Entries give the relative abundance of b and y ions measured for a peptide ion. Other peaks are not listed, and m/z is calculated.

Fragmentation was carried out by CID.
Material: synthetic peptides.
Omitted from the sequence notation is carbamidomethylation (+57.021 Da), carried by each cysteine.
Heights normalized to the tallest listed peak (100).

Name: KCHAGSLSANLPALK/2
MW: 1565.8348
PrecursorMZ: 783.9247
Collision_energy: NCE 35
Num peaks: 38
260.197 7 y2
289.133 8 b2
331.234 4 y3
407.245 4 y8^2
421.203 4 b8^2
426.192 9 b3
428.287 47 y4
456.721 3 b9^2
497.229 12 b4
507.303 3 y10^2
513.743 7 b10^2
541.371 13 y5
554.250 10 b5
570.285 14 b11^2
571.332 5 y12^2
618.811 7 b12^2
639.862 58 y13^2
641.282 9 b6
654.330 35 b13^2
655.414 21 y6
710.872 51 b14^2
719.877 100 y14^2
726.451 23 y7
754.366 24 b7
813.483 26 y8
841.398 6 b8
912.436 11 b9
926.567 17 y9
1013.599 18 y10
1026.479 18 b10
1070.620 52 y11
1139.563 60 b11
1141.658 32 y12
1236.615 2 b12
1278.716 32 y13
1307.652 10 b13
1420.737 11 b14
1438.747 5 y14

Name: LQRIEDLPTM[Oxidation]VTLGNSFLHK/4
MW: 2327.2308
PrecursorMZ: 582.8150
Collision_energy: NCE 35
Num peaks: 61
182.113 1 y4^3
199.132 1 y3^2
211.124 1 y5^3
242.150 3 b2
249.138 1 y6^3
256.171 1 b4^2
268.145 1 y7^3
284.172 1 y2
316.182 1 y5^2
320.692 4 b5^2
339.522 1 y9^3
372.545 1 y10^3
373.203 1 y6^2
378.206 13 b6^2
397.256 2 y3
398.251 2 b3
401.714 3 y7^2
434.748 23 b7^2
455.239 1 y12^3
483.274 5 b8^2
508.780 6 y9^2
511.335 3 b4
525.285 5 y14^3
533.798 2 b9^2
544.324 3 y4
558.314 9 y10^2
563.627 5 y15^3
606.642 1 y16^3
607.316 3 b10^2
631.356 7 y5
631.832 7 y11^2
640.378 4 b5
644.336 2 y17^3
656.850 2 b11^2
682.356 11 y12^2
696.370 12 y18^3
707.374 2 b12^2
730.882 100 y13^2
739.056 5 y19^3
745.399 4 y6
755.405 23 b6
763.916 1 b13^2
787.424 5 y14^2
792.427 1 b14^2
802.421 6 y7
844.937 9 y15^2
849.448 1 b15^2
868.489 32 b7
892.964 1 b16^2
909.459 1 y16^2
915.505 2 y8
965.541 1 b8
966.498 1 b17^2
1016.552 1 y9
1023.040 1 b18^2
1066.589 1 b9
1091.570 1 b19^2
1115.621 1 y10
1213.625 1 b10
1312.693 1 b11
1460.757 1 y13

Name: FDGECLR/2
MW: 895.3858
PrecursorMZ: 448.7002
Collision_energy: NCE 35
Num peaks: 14
175.119 9 y1
263.103 38 b2
288.203 5 y2
289.142 1 y4^2
317.652 2 y5^2
320.124 4 b3
375.166 2 y6^2
448.234 1 y3
449.167 1 b4
577.276 5 y4
609.197 1 b5
634.298 100 y5
722.281 3 b6
749.325 19 y6

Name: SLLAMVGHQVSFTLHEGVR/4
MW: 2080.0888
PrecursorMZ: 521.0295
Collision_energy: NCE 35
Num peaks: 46
166.108 1 y3^2
175.119 2 y1
201.123 100 b2
230.629 1 y4^2
237.470 1 y6^3
271.152 1 y7^3
274.187 1 y2
299.159 6 y5^2
314.207 50 b3
331.209 5 y3
349.186 1 y9^3
355.701 2 y6^2
382.208 1 y10^3
385.245 26 b4
405.221 2 b8^2
406.225 5 y7^2
424.895 4 y11^3
460.251 9 y4
469.250 8 b9^2
470.581 1 y12^3
479.759 8 y8^2
516.285 1 b5
518.784 1 b10^2
572.809 10 y10^2
584.303 10 b16^3
597.310 18 y5
615.353 14 b6
635.834 1 b12^2
636.838 11 y11^2
672.375 4 b7
686.358 2 b13^2
705.368 4 y12^2
710.394 5 y6
733.879 10 y13^2
783.413 8 y14^2
809.434 1 b8
811.430 3 b15^2
811.442 3 y7
848.933 4 y15^2
875.951 1 b16^2
904.462 1 b17^2
937.492 3 b9
958.510 1 y8
1036.561 1 b10
1045.542 1 y9
1144.611 1 y10

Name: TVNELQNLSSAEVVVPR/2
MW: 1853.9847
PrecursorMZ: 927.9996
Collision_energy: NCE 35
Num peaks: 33
272.172 22 y2
315.166 1 b3
371.240 95 y3
444.209 5 b4
470.309 36 y4
472.264 1 y9^2
557.293 5 b5
569.377 28 y5
649.857 2 y12^2
685.352 4 b6
698.420 23 y6
706.399 2 y13^2
769.457 15 y7
799.394 7 b7
827.942 7 y15^2
856.489 28 y8
877.476 7 y16^2
912.479 24 b8
943.521 70 y9
999.511 6 b9
1056.605 11 y10
1086.543 7 b10
1157.580 11 b11
1170.648 24 y11
1286.622 15 b12
1298.706 21 y12
1385.691 28 b13
1411.790 9 y13
1484.759 100 b14
1540.833 2 y14
1583.828 65 b15
1654.876 1 y15
1680.880 3 b16

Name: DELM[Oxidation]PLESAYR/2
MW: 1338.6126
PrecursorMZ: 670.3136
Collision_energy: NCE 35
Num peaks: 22
245.077 5 b2
313.151 1 y5^2
338.182 2 y2
358.161 11 b3
409.219 2 y3
418.219 2 y7^2
491.737 11 y8^2
496.251 11 y4
505.196 38 b4
548.279 21 y9^2
602.249 1 b5
612.800 3 y10^2
625.294 8 y5
715.333 4 b6
738.378 1 y6
835.431 100 y7
844.376 7 b7
931.408 1 b8
982.466 14 y8
1002.445 2 b9
1095.550 2 y9
1165.508 2 b10

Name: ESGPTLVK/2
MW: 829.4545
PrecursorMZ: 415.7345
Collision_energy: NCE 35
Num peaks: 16
147.113 40 y1
217.082 2 b2
246.181 100 y2
274.103 1 b3
279.186 13 y5^2
307.697 18 y6^2
351.213 1 y7^2
359.265 23 y3
371.156 1 b4
460.313 9 y4
472.204 1 b5
557.366 7 y5
585.288 1 b6
614.387 12 y6
684.356 2 b7
701.419 1 y7